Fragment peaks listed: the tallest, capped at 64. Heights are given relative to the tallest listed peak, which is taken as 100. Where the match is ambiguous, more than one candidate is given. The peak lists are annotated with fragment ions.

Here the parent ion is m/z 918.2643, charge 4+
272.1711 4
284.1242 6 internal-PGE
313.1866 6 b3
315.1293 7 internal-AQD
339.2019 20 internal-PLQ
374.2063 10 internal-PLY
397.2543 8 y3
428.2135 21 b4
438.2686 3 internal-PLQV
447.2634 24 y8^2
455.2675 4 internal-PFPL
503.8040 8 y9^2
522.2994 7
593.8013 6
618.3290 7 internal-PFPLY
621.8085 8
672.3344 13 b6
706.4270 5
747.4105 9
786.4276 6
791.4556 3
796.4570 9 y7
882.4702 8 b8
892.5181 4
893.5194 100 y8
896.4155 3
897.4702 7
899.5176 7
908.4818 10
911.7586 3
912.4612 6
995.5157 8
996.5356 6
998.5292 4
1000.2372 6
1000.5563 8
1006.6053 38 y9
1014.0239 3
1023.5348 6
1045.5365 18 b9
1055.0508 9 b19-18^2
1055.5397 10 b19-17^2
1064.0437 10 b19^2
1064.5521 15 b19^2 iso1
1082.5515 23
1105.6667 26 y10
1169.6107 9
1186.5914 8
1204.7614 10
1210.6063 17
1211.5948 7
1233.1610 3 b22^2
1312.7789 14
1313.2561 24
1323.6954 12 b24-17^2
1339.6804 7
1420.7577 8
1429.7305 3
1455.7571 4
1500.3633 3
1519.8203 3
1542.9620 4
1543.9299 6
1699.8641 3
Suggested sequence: LAQDPFPLYPGEVLEKDITPLQVVLPNTALHLK as its M+1 isotope
Confidence in the match: tentative
Runners-up: LAQDPFPLYPGEVLEKDITPLQ(+0.98)VVLPNTALHLK [doubtful]
From protein: Major vault protein (MVP, Q14764) | Position in protein: 92-124 | Organism: Homo sapiens | Measured neutral mass: 3669.028 Da (M+1 peak)

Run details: Sample organism: Homo sapiens. Sample conditions: material: colon mucosal biopsy (sigmoid colon); clinical group: healthy; treatment: formalin-fixed paraffin-embedded; time: 0 min before stabilization; method: label-free nanoLC-MS/MS, Q Exactive Plus, positive HCD. Proteins were subjected to digestion with trypsin. Fragmentation technique: HCD.